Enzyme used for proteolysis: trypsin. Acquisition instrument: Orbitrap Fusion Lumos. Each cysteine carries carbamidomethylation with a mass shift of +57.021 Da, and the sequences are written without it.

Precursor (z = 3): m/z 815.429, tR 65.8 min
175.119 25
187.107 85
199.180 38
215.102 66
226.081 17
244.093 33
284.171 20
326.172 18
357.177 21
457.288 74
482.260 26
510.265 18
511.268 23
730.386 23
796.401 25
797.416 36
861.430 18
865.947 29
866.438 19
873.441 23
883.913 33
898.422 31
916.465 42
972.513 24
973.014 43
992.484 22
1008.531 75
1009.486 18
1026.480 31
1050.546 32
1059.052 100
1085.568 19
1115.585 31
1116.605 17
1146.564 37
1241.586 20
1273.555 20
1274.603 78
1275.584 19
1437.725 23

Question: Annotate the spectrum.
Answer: y1 at 175.119, y4 at 457.288, y7 at 730.386, y13 at 1437.725, y14 2+ at 797.416, y15 2+ at 865.947, y16 2+ at 916.465, y17 2+ at 973.014, y18 2+ at 1008.531, y19 2+ at 1059.052, y20 2+ at 1115.585, b2 at 215.102, b5-H2O at 482.260, a2 at 187.107

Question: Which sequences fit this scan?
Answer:
1. DVITALTHRPWSLSHTGDGKPR | firm, 99%

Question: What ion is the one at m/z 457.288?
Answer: The peak at m/z 457.288 is assigned to y4, which represents the last 4 residues (GKPR), charge 1+.

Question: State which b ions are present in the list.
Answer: b2.

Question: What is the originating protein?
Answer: Glycerophosphodiester phosphodiesterase 1 (GDE1, Q9NZC3), residues 219 to 240.

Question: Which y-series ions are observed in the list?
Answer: y1, y4, y7, y13, y14, y15, y16, y17, y18, y19 and y20.